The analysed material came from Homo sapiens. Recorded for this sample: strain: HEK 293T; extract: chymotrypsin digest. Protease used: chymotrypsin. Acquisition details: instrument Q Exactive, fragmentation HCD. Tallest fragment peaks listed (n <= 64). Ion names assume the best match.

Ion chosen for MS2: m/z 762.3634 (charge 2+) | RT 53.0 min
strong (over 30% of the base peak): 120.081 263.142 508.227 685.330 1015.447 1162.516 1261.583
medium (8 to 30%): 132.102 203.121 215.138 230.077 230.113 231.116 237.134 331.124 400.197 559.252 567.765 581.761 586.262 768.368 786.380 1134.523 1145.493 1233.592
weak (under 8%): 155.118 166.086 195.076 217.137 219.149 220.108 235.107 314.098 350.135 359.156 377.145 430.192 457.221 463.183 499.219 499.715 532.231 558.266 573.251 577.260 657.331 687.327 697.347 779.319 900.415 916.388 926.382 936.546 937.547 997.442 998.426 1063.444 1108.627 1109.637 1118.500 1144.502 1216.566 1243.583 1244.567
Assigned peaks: 132.102: y1; 263.142: y2; 237.134: b2; 400.197: b3; 457.221: b4; 586.262: b5; 685.330: b6; 786.380: b7; 900.415: b8; 1015.447: b9; 508.227: b9(2+); 1162.516: b10; 581.761: b10(2+); 1261.583: b11; 768.368: b7-18; 997.442: b9-18; 998.426: b9-17; 499.219: b9-18(2+); 499.715: b9-17(2+); 1144.502: b10-18; 1145.493: b10-17; 573.251: b10-17(2+); 1243.583: b11-18; 1244.567: b11-17; 558.266: a5; 657.331: a6; 1134.523: a10; 1233.592: a11; 203.121: internal VM-28; 230.077: internal ND; 231.116: internal VM; 331.124: internal TND; 350.135: internal YGE; 377.145: internal NDF; 430.192: internal VTND; 120.081: imm(F)
Plausible peptides:
* VHYGEVTNDFVML | 0.99
Modifications: none; Formula: C69H102N16O21S; Monoisotopic mass: 1522.7126 Da; Backbone bonds with an ion: 11 of 12; From protein: Large ribosomal subunit protein uL3 (RPL3, P39023); Organism: Homo sapiens; Residues whose order the peaks leave open: V1-H2